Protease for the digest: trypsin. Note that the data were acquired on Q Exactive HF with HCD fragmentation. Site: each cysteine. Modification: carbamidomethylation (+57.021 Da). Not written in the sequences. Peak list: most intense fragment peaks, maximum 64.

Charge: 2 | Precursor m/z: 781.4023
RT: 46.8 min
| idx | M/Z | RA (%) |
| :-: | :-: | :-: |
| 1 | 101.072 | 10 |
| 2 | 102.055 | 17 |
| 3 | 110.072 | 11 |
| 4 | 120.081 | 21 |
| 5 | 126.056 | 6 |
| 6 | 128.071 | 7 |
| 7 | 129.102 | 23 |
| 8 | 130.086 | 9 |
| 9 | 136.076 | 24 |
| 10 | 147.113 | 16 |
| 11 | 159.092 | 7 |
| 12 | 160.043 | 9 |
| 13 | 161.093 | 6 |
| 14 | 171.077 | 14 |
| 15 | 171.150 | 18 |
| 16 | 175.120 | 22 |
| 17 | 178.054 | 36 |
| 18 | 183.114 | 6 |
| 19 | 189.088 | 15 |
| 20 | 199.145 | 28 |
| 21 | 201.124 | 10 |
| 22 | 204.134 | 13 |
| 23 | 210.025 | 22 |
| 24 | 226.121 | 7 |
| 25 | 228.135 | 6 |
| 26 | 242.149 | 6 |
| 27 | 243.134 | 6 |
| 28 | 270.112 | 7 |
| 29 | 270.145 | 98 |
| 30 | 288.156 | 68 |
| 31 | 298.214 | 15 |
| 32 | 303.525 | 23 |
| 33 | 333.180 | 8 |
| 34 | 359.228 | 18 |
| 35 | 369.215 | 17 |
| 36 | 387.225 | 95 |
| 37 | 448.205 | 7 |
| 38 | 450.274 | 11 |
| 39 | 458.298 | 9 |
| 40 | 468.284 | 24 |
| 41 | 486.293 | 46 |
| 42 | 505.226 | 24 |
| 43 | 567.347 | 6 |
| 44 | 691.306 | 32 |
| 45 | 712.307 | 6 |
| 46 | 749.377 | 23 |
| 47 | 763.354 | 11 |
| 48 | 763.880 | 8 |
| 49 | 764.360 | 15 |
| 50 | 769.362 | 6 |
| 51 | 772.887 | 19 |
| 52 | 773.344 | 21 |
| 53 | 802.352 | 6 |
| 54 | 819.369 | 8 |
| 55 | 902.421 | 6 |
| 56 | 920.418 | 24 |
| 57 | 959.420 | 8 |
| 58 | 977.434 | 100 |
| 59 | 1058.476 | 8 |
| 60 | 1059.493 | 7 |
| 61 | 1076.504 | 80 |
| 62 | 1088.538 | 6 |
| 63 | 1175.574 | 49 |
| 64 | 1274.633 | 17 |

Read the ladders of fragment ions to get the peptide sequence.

Converting the precursor at m/z 781.4023 (2+) to neutral mass gives 1560.790 Da.

y ladder, read from the C-terminal end, beginning with water plus a proton (19.018):
y1 147.113: +128.095 = K
y2 204.134: +57.021 = G
y3 333.180: +129.046 = E
y4 448.205: +115.025 = D
y5 505.226: +57.021 = G
y6 691.306: +186.080 = W
y7 819.369: +128.063 = Q
y8 920.418: +101.049 = T
y9 977.434: +57.016 = G
y10 1076.504: +99.070 = V
y11 1175.574: +99.070 = V
y12 1274.633: +99.059 = V
From the final y ion to the full peptide (MH+): 287.16 = an unread stretch

Reading the b ions from the N-terminus, with a proton (1.007) as the start:
b2 189.088: +188.081 = perhaps G + M, or S + T (order unknown)
b3 288.156: +99.068 = V
b4 387.225: +99.069 = V
b5 486.293: +99.068 = V

These steps get as far as {188.081}VVVVGTQWGDEGK, leaving the gaps open.

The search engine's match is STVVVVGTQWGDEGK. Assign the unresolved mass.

Gap 188.081 -> ST (188.080)
Total: 1560.778 Da calculated, 1560.790 Da from the precursor.

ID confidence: 99%
Assignments:
  101.072 immonium Q
  102.055 immonium E
  129.102 y1-H2O
  130.086 y1-NH3
  147.113 y1
  159.092 immonium W
  161.093 a2
  171.077 b2-H2O
  171.150 internal VV-CO
  183.114 internal TV-H2O
  189.088 b2
  199.145 internal VV
  201.124 internal TV
  204.134 y2
  270.145 b3-H2O
  288.156 b3
  298.214 internal VVV
  333.180 y3
  359.228 a4
  369.215 b4-H2O
  387.225 b4
  448.205 y4
  458.298 a5
  468.284 b5-H2O
  486.293 b5
  505.226 y5
  567.347 b6-H2O
  691.306 y6
  772.887 precursor-NH3++
  819.369 y7
  920.418 y8
  959.420 y9-H2O
  977.434 y9
  1076.504 y10
  1175.574 y11
  1274.633 y12